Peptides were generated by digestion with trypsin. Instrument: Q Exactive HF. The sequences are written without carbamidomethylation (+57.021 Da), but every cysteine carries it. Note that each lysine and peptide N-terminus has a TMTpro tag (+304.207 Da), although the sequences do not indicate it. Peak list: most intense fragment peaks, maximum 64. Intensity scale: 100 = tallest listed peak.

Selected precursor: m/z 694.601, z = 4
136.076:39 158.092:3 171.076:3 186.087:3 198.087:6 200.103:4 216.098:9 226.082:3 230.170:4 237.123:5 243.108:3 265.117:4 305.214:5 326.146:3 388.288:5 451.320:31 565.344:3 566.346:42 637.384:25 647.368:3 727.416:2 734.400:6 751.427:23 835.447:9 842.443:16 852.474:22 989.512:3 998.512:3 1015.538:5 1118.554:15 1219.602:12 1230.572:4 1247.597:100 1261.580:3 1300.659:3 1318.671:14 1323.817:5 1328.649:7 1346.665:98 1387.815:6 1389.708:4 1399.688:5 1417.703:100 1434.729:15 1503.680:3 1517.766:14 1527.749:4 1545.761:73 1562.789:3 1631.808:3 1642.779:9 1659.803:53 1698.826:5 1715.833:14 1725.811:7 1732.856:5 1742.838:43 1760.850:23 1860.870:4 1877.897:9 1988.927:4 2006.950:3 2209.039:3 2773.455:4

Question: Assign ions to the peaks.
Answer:
| m/z | ion |
|---|---|
| 451.320 | y1 |
| 566.346 | y2 |
| 637.384 | y3 |
| 751.427 | y4 |
| 852.474 | y5 |
| 1015.538 | y6 |
| 727.416 | b3 |
| 842.443 | b4 |
| 989.512 | b5 |
| 1118.554 | b6 |
| 1247.597 | b7 |
| 1346.665 | b8 |
| 1417.703 | b9 |
| 1545.761 | b10 |
| 1659.803 | b11 |
| 1760.850 | b12 |
| 734.400 | y4-17 |
| 835.447 | y5-17 |
| 998.512 | y6-17 |
| 1230.572 | b7-17 |
| 1328.649 | b8-18 |
| 1399.688 | b9-18 |
| 1527.749 | b10-18 |
| 1642.779 | b11-17 |
| 1742.838 | b12-18 |
| 2006.950 | b14-18 |
| 1219.602 | a7 |
| 1318.671 | a8 |
| 1389.708 | a9 |
| 1517.766 | a10 |
| 1631.808 | a11 |
| 1732.856 | a12 |
| 158.092 | int NA-28 |
| 186.087 | int NA |
| 198.087 | int NT-18 |
| 200.103 | int AQ |
| 216.098 | int NT |
| 237.123 | int TY-28 |
| 243.108 | int QN |
| 265.117 | int TY |
| 136.076 | immonium Y |
| 305.214 | cleaved tag |

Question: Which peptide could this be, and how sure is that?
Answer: RHEDFEEVAQNTYTNADK
Confidence in the match: 0.99

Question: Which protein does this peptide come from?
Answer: Triple functional domain protein (Trio, F1M0Z1), residues 609 to 626.

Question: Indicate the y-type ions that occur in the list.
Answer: y1, y2, y3, y4, y5 and y6.

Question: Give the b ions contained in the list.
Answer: b3, b4, b5, b6, b7, b8, b9, b10, b11 and b12.

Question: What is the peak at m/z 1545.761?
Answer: The m/z 1545.761 peak is b10, meaning the first 10 residues (RHEDFEEVAQ), charge 1+.